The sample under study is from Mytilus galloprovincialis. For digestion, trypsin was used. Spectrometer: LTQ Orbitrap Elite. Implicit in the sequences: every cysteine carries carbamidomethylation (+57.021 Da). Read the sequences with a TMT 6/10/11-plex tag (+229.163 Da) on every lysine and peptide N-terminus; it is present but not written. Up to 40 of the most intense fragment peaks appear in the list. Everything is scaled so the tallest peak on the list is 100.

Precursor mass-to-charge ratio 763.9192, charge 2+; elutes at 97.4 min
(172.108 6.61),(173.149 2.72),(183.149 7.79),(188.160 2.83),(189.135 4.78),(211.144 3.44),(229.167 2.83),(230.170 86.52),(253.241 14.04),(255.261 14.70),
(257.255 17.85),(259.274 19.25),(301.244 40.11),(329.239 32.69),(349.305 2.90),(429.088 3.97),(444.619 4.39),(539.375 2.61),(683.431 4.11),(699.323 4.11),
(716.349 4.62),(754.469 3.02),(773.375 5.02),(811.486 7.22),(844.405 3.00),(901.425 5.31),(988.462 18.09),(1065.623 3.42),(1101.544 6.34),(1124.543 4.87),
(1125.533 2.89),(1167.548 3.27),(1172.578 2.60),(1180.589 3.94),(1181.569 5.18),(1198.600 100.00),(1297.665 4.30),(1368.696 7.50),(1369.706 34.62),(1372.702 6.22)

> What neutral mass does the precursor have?
The value is 1525.824 Da, the product of (m/z − 1.00728) and 2.

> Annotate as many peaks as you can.
1198.600 -> y13, 230.170 -> whole tag, 301.244 -> a1, 329.239 -> b1, 988.462 -> y11, 183.149 -> int. PL-CO, 811.486 -> b7, 172.108 -> y1-NH3, 1101.544 -> y12, 901.425 -> y10, 1181.569 -> y13-NH3, 773.375 -> y8, 189.135 -> y1, 716.349 -> y7, 683.431 -> b5, 699.323 -> y7-NH3, 1180.589 -> y13-H2O, 211.144 -> int. PL, 754.469 -> b6, 844.405 -> y9, 539.375 -> b3

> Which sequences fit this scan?
VPLSGAGPGQGMGR[+14.0157] (prob. 0.90)

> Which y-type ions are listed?
y1, y7, y8, y9, y10, y11, y12 and y13.